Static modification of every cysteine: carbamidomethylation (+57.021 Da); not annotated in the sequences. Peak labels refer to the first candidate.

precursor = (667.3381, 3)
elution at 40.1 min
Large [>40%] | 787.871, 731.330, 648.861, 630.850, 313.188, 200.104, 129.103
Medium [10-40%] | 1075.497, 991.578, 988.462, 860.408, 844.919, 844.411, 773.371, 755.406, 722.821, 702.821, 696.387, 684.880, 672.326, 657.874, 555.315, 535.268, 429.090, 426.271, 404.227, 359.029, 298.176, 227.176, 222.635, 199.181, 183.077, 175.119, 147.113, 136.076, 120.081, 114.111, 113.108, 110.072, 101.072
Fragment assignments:
| m/z | ion |
|---|---|
| 175.119 | y1 +R |
| 404.227 | y3 +TQ |
| 535.268 | y4 +M |
| 672.326 | y5 +H |
| 773.371 | y6 +T |
| 860.408 | y7 +S |
| 988.462 | y8 +Q |
| 1075.497 | y9 +S |
| 702.821 | y13++ |
| 731.330 | y14++ +G |
| 787.871 | y15++ +I |
| 844.411 | y16++ +L |
| 200.104 | b2 +AQ |
| 313.188 | b3 +L |
| 426.271 | b4 +L |
| 722.821 | y14-NH3++ |
| 183.077 | b2-NH3 |
| 199.181 | LL-CO internal |
| 227.176 | LL internal |
| 101.072 | Imm-Q |
| 110.072 | Imm-H |
| 844.919 | y16++ 13C |
Peptide matches:
- AQLLIGAGNSSQSTHMTQR, 0.99
Monoisotopic mass: 1998.9905 Da | Mass error: +1.0 ppm | Protein match: ATP-dependent RNA helicase DHX58 (DHX58, Q96C10) | Protein positions: 400-418 | Organism: Homo sapiens | Stretches of unproven order: A1-Q2, A7-S10, T17-Q18

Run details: The sample comes from Homo sapiens. Conditions of this sample: material: kidney tissue; method: LC-MS/MS, Q Exactive HF. enzyme=trypsin. Precursor fragmentation: HCD.